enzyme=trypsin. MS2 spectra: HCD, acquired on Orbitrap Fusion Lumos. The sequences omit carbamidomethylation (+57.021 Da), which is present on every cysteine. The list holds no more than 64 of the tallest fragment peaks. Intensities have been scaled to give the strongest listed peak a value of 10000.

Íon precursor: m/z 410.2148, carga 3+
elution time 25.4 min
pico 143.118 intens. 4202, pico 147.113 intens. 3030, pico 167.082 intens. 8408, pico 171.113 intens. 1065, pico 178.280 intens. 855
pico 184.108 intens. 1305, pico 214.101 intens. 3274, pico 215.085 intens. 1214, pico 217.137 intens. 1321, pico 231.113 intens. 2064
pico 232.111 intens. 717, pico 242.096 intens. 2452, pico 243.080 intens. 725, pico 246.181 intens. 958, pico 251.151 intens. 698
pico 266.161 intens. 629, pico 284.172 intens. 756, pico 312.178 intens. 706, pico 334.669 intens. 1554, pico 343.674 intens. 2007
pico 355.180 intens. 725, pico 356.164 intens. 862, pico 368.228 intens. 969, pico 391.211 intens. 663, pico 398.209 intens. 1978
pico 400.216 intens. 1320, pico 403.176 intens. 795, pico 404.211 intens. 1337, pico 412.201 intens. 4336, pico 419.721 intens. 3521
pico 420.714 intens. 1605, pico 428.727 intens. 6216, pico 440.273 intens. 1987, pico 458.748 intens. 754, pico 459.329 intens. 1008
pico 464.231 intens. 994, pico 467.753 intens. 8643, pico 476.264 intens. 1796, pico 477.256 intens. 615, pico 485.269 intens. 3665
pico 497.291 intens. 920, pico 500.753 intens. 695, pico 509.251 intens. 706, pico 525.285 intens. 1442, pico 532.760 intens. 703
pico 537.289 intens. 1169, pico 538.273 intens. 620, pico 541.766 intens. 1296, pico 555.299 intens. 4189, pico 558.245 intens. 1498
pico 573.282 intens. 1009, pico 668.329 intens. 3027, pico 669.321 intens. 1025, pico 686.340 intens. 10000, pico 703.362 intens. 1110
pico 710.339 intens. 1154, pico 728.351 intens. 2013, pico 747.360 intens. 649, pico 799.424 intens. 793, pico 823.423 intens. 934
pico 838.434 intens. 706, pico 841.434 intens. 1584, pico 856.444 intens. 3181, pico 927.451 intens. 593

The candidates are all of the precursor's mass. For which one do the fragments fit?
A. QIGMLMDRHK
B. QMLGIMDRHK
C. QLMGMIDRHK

B, that is, QMLGIMDRHK.

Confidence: 99%
Peak labels: y5 (686.340), y7++ (428.727), b4-H2O (412.201), LG-CO internal (143.118), y4 (555.299), y8++ (485.269), y7-H2O++ (419.721), y7 (856.444), y1 (147.113), y5-H2O (668.329), b2-H2O (242.096), y5++ (343.674), y3 (440.273), y8-H2O++ (476.264), y5-H2O++ (334.669), b5-H2O (525.285), prec-H2O+++ (404.211), y6++ (400.216), b9++ (541.766), y4-H2O (537.289), LG internal (171.113), b8-H2O++ (464.231), b3-NH3 (356.164), MDR internal (403.176), y6 (799.424), y2 (284.172), b2-NH3 (243.080), b3-H2O (355.180), a2 (232.111), y7-H2O (838.434), b9-H2O++ (532.760), y6-H2O++ (391.211), y2-H2O (266.161), y4-NH3 (538.273), b8-H2O (927.451)